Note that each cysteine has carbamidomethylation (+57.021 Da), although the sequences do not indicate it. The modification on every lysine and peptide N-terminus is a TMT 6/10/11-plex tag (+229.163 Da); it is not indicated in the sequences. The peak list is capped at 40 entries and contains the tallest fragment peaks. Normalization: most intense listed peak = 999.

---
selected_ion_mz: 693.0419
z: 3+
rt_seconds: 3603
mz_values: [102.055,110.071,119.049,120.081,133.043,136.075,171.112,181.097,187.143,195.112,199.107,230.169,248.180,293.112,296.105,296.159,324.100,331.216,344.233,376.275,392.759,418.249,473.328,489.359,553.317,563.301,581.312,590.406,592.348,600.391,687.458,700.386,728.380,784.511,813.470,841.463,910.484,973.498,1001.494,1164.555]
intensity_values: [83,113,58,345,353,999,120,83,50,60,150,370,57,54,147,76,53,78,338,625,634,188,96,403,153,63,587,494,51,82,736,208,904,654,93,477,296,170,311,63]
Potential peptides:
1) TSYFLCYEPPTIK: high, 99%
PTMs: only the fixed ones
Molecular formula: C92[13C]8H151N17[15N]2O26S
Mass error: +1.5 ppm
Intensity explained: 93%
Bonds covered: 12 of 12
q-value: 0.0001
Protein match: Glucose 1,6-bisphosphate synthase (PGM2L1, Q6PCE3)
Organism: Homo sapiens
Observed mass: 2076.104 Da
Marked peaks: 102.055 [immonium E] | 120.081 [immonium F] | 133.043 [immonium C(cam)] | 136.075 [immonium Y] | 171.112 [PT-28 internal] | 181.097 [PT-18 internal] | 195.112 [PP internal] | 199.107 [PT internal] | 230.169 [intact tag] | 293.112 [YE internal] | 296.105 [CY-28 internal] | 296.159 [PPT internal] | 324.100 [CY internal] | 331.216 [b1] | 344.233 [y4^2] | 376.275 [y1] | 392.759 [y5^2] | 418.249 [b2] | 489.359 [y2] | 553.317 [a3] | 563.301 [b3-18] | 581.312 [b3] | 590.406 [y3] | 687.458 [y4] | 700.386 [a4] | 728.380 [b4] | 784.511 [y5] | 813.470 [a5] | 841.463 [b5] | 973.498 [a6] | 1001.494 [b6] | 1164.555 [b7]

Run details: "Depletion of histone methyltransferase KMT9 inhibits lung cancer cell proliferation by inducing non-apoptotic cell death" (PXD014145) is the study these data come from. Sample: Homo sapiens. The sample: strain: A549; material: cells; time: 3 days after transfection; medium: DMEM with 10% fetal calf serum; mixed conditions: siControl and siKMT9alpha knock-down, 4 replicates each. The protease used was trypsin. Instrument: Q Exactive; fragmentation: HCD.